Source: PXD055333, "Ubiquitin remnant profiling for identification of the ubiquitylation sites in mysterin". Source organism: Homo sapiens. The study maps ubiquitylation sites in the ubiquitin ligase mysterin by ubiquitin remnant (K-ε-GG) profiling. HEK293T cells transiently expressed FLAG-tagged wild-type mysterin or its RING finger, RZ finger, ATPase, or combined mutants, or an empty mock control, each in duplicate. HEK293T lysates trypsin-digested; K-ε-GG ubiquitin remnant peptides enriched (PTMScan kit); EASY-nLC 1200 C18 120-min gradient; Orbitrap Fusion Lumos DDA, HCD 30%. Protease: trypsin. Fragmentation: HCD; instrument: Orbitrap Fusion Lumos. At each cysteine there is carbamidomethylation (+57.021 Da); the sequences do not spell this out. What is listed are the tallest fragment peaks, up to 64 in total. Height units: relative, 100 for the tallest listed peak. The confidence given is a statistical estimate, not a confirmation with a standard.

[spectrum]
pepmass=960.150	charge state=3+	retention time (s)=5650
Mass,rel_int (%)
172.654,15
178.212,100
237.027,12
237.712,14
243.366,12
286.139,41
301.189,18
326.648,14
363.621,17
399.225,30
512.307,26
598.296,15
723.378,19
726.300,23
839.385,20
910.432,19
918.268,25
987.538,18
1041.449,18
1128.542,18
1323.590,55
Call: DAVLLLFANK[GG]QDLPNAMAISEM[Oxidation]TDK (confidence 90%)
Mods: a diglycine remnant of ubiquitin on K10 and oxidation on M22; Chemical formula: C124H204N32O42S2; Calculated mass: 2877.4252 Da; Share of listed intensity explained: 44%; Cleavages seen: 8 of 24; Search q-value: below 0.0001; Species: Homo sapiens; Measured neutral mass: 2877.428 Da; Residues whose order the peaks leave open: D1-V3, L6-L13, P14-A16, S20-K25
Fragment ions:
  286.14 b3
  399.23 b4
  512.31 b5
  726.30 y6
  839.39 y7
  910.43 y8
  1041.45 y9
  1323.59 y12